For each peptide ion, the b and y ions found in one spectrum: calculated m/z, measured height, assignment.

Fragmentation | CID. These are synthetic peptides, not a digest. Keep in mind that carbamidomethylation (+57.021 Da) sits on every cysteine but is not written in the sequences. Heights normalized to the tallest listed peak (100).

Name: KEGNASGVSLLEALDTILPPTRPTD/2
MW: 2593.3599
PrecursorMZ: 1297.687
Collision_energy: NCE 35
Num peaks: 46
429.2092 1 b4
488.2463 1 y4
500.2463 1 b5
587.2784 2 b6
589.2940 2 y5
593.3091 1 b12^2+
644.2998 1 b7
685.3698 1 b14^2+
686.3468 5 y6
705.3854 1 y13^2+
743.3682 7 b8
783.3995 100 y7
793.4070 1 b16^2+
826.4487 1 y15^2+
830.4003 2 b9
896.4836 24 y8
906.4911 1 b18^2+
926.5068 2 y17^2+
943.4843 5 b10
1003.5439 1 b20^2+
1004.5517 1 y19^2+
1009.5677 5 y9
1056.5684 7 b11
1083.5863 1 y21^2+
1110.6154 51 y10
1132.1183 10 b22^2+
1140.6077 1 y22^2+
1180.6447 1 b23^2+
1185.6110 9 b12
1225.6423 14 y11
1231.1685 7 b24^2+
1233.6398 1 y24^2+
1256.6481 5 b13
1338.7263 10 y12
1369.7322 7 b14
1409.7634 18 y13
1484.7592 27 b15
1538.8060 12 y14
1585.8068 2 b16
1651.8901 10 y15
1698.8909 10 b17
1764.9742 5 y16
1811.9750 45 b18
1852.0062 12 y17
1909.0277 1 b19
1951.0746 2 y18

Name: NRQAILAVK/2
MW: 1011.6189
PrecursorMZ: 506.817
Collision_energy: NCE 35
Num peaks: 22
147.1128 9 y1
246.1812 23 y2
271.1513 5 b2
272.1969 1 y5^2+
292.1692 2 b5^2+
317.2183 17 y3
348.7112 11 b6^2+
371.7447 8 y7^2+
384.2298 20 b7^2+
399.2099 4 b3
430.3024 17 y4
433.7640 4 b8^2+
449.7953 6 y8^2+
470.2470 8 b4
543.3865 4 y5
583.3311 29 b5
614.4236 4 y6
696.4152 42 b6
742.4822 7 y7
767.4523 100 b7
866.5207 82 b8
898.5833 1 y8

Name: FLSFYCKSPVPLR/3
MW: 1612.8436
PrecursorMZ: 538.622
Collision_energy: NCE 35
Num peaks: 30
175.1190 1 y1
193.1315 1 y3^2+
261.1598 10 b2
288.2030 1 y2
291.1921 4 y5^2+
334.7081 2 y6^2+
348.1918 2 b3
385.2558 13 y3
398.7556 1 y7^2+
473.7282 1 b7^2+
478.7709 1 y8^2+
484.3242 2 y4
495.2602 1 b4
517.2442 13 b8^2+
560.3026 5 y9^2+
565.7706 1 b9^2+
581.3770 14 y5
615.3048 7 b10^2+
633.8368 7 y10^2+
658.3235 1 b5
668.4090 9 y6
677.3528 100 y11^2+
720.3732 1 b12^2+
733.8948 4 y12^2+
796.5040 1 y7
818.3542 1 b6
946.4492 1 b7
1033.4812 2 b8
1130.5339 1 b9
1229.6023 1 b10

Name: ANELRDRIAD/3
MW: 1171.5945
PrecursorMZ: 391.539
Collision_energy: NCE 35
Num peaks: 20
134.0448 11 y1
186.0873 12 b2
205.0819 4 y2
292.6612 2 b5^2+
295.1506 1 y5^2+
315.1299 4 b3
318.1660 2 y3
350.1747 1 b6^2+
373.2012 20 y6^2+
428.2140 3 b4
428.2252 3 b7^2+
429.7432 45 y7^2+
474.2671 2 y4
494.2645 100 y8^2+
520.2858 41 b9^2+
551.2860 98 y9^2+
584.3151 1 b5
589.2940 4 y5
699.3420 1 b6
855.4431 1 b7

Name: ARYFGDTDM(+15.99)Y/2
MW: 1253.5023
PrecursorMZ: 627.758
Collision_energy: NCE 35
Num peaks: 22
182.0812 3 y1
228.1455 5 b2
298.1530 1 b5^2+
329.1166 15 y2
355.6665 1 b6^2+
391.2088 8 b3
406.1903 1 b7^2+
444.1435 10 y3
463.7038 6 b8^2+
537.2215 100 b9^2+
538.2772 30 b4
545.1912 14 y4
592.2399 1 y9^2+
660.2181 3 y5
710.3256 26 b6
717.2396 15 y6
811.3734 17 b7
864.3080 9 y7
926.4003 29 b8
1027.3713 10 y8
1073.4357 28 b9
1183.4724 1 y9

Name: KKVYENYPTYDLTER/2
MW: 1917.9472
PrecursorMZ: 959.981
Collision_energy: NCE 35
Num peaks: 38
304.1616 1 y2
356.2656 4 b3
405.2092 2 y3
449.2193 1 y7^2+
463.2425 1 b7^2+
511.7689 1 b8^2+
518.2933 26 y4
519.3289 8 b4
562.2928 1 b9^2+
633.3203 6 y5
636.2988 1 y10^2+
643.8244 1 b10^2+
648.3715 12 b5
700.8201 1 y11^2+
701.3379 1 b11^2+
762.4145 9 b6
782.3517 1 y12^2+
796.3835 4 y6
808.4037 1 b13^2+
831.8859 1 y13^2+
872.9250 1 b14^2+
895.9334 39 y14^2+
897.4312 10 y7
925.4778 36 b7
994.4840 100 y8
1022.5306 1 b8
1123.5782 1 b9
1157.5474 29 y9
1271.5902 40 y10
1286.6416 4 b10
1400.6328 20 y11
1401.6685 25 b11
1514.7526 2 b12
1563.6962 24 y12
1615.8003 1 b13
1662.7646 18 y13
1744.8429 5 b14
1790.8595 1 y14

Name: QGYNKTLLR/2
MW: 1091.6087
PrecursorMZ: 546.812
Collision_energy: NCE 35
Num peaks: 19
175.1190 41 y1
186.0873 2 b2
288.2030 21 y2
349.1506 7 b3
372.7400 5 y6^2+
401.2871 27 y3
403.2138 12 b7^2+
454.2716 30 y7^2+
463.1936 26 b4
482.7823 23 y8^2+
502.3347 100 y4
591.2885 7 b5
630.4297 24 y5
692.3362 1 b6
744.4727 28 y6
805.4203 2 b7
907.5359 13 y7
918.5043 27 b8
964.5574 9 y8

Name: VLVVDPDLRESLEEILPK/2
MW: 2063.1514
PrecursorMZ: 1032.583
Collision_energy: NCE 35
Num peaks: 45
312.2282 2 b3
357.2496 5 y3
411.2966 2 b4
470.3337 5 y4
504.2979 2 b9^2+
526.3235 6 b5
529.2924 1 y9^2+
599.3763 3 y5
607.3430 1 y10^2+
612.3351 1 b11^2+
623.3763 1 b6
663.8850 33 y11^2+
721.3985 1 y12^2+
728.4189 3 y6
733.3985 5 b13^2+
738.4033 4 b7
769.9249 100 y13^2+
797.9198 28 b14^2+
827.4384 4 y14^2+
841.5029 3 y7
851.4873 1 b8
854.4618 4 b15^2+
876.9725 3 y15^2+
911.0038 2 b16^2+
926.5068 7 y16^2+
928.5350 3 y8
959.5302 3 b17^2+
983.0488 5 y17^2+
1007.5884 3 b9
1057.5775 2 y9
1136.6310 8 b10
1213.6787 1 y10
1223.6631 2 b11
1326.7627 11 y11
1336.7471 5 b12
1441.7897 1 y12
1465.7897 7 b13
1538.8424 9 y13
1594.8323 7 b14
1653.8694 2 y14
1707.9164 8 b15
1752.9379 1 y15
1821.0004 33 b16
1852.0062 1 y16
1918.0532 1 b17

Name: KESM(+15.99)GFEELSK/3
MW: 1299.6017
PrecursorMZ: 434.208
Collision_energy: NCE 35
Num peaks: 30
147.1128 3 y1
173.0921 3 b3^2+
174.1181 1 y3^2+
234.1448 4 y2
238.6394 1 y4^2+
246.6098 2 b4^2+
258.1448 1 b2
275.1205 2 b5^2+
303.1607 3 y5^2+
345.1768 1 b3
347.2289 4 y3
348.6547 17 b6^2+
376.6949 7 y6^2+
405.2056 3 y7^2+
413.1760 100 b7^2+
476.2715 9 y4
477.6973 4 b8^2+
478.7233 1 y8^2+
492.2122 3 b4
522.2393 6 y9^2+
534.2393 2 b9^2+
549.2337 6 b5
577.7554 10 b10^2+
586.7606 48 y10^2+
605.3141 28 y5
696.3021 2 b6
752.3825 1 y6
809.4039 2 y7
825.3447 1 b7
954.3873 1 b8